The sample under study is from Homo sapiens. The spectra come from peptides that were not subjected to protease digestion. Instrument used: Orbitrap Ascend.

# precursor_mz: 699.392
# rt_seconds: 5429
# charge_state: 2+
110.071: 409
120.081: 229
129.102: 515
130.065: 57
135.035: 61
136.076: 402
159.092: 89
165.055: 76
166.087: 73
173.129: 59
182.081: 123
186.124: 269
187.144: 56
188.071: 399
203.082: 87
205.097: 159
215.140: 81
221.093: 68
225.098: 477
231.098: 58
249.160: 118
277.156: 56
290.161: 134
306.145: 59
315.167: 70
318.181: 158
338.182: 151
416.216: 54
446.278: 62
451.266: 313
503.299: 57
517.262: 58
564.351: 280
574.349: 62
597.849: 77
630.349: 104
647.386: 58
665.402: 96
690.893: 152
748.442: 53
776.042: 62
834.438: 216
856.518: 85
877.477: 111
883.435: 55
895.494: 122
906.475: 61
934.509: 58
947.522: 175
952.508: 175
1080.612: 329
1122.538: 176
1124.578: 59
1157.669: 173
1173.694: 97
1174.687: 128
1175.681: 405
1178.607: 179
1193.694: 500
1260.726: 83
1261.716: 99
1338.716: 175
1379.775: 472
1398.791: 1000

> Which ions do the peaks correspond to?
immonium H 110.071; immonium W 159.092; GK internal 186.124; IT-CO internal 187.144; y1+ 205.097; IT internal 215.140; b2+ 225.098; TE internal 231.098; EGK internal 315.167; y2+ 318.181; b3+ 338.182; TEGK internal 416.216; y3+ 446.278; b4+ 451.266; y4+ 503.299; b5+ 564.351; b6-H2O+ 647.386; b6+ 665.402; b7-H2O+ 748.442; y7+ 834.438; b8-H2O+ 877.477; b8+ 895.494; b9-H2O+ 934.509; y8+ 947.522; b9+ 952.508; b10+ 1080.612; y10+ 1173.694; y10+ isotope 1174.687; b11-H2O+ 1175.681; b11+ 1193.694; y11+ 1260.726

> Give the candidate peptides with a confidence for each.
HSLLITTEGKLW
Confidence: confident
Other possibilities: none in contention

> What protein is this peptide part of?
Protein RCC2 (RCC2, Q9P258), residues 161 to 172.

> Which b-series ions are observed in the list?
b2, b3, b4, b5, b6, b8, b9, b10 and b11.